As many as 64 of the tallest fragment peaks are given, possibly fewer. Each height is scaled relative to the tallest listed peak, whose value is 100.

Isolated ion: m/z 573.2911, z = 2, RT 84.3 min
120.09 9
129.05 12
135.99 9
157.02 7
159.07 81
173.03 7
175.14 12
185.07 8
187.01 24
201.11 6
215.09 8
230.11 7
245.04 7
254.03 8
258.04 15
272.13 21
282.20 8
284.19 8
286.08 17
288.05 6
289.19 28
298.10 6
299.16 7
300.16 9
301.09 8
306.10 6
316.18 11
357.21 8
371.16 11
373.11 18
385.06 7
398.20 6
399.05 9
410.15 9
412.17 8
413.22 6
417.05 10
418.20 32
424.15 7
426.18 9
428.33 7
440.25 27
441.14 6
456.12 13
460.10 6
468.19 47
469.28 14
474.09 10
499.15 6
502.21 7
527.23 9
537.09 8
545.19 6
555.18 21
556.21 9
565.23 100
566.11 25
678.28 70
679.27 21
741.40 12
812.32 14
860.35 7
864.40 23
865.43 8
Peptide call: [Gln->pyro-Glu]-QAVWLFENR
Certainty: near certain
Modifications: cyclisation to pyroglutamate on the N-terminus | Formula: C54H76N14O14 | Theoretical neutral mass: 1144.5665 Da | Precursor mass error: +1.0 ppm | Matched intensity: 53% | Backbone bonds with an ion: 6 of 8 | Species: Homo sapiens
Fragment assignments:
120.09 9 imm. F
129.05 12 ?
135.99 9 ?
157.02 7 y1-H2O
159.07 81 imm. W
173.03 7 ?
175.14 12 y1
185.07 8 ?
187.01 24 ?
201.11 6 ?
215.09 8 ?
230.11 7 ?
245.04 7 ?
254.03 8 a3
258.04 15 ?
272.13 21 y2-NH3
282.20 8 b3
284.19 8 ?
286.08 17 ?
288.05 6 ?
289.19 28 y2
298.10 6 ?
299.16 7 ?
300.16 9 ?
301.09 8 ?
306.10 6 ?
316.18 11 ?
357.21 8 ?
371.16 11 ?
373.11 18 ?
385.06 7 ?
398.20 6 ?
399.05 9 ?
410.15 9 ?
412.17 8 ?
413.22 6 ?
417.05 10 ?
418.20 32 y3
424.15 7 ?
426.18 9 ?
428.33 7 ?
440.25 27 ?
441.14 6 ?
456.12 13 ?
460.10 6 ?
468.19 47 b4
469.28 14 b4 M+1
474.09 10 ?
499.15 6 ?
502.21 7 ?
527.23 9 ?
537.09 8 ?
545.19 6 ?
555.18 21 ?
556.21 9 ?
565.23 100 y4
566.11 25 y4 M+1
678.28 70 y5
679.27 21 y5 M+1
741.40 12 ?
812.32 14 ?
860.35 7 ?
864.40 23 y6
865.43 8 y6 M+1

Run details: Sample source (organism): Homo sapiens. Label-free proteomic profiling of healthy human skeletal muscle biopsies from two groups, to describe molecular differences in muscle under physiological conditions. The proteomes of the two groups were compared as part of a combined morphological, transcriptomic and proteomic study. Sample conditions: material: skeletal muscle biopsy; clinical group: healthy (no neuromuscular disorder); extract: whole tissue protein lysate, tryptic digest. Enzymatic digestion was performed using trypsin. The peptide ions were fragmented by HCD; the mass spectrometer was Orbitrap Fusion Lumos. Fragment masses are of low resolution, good to about 0.5 m/z.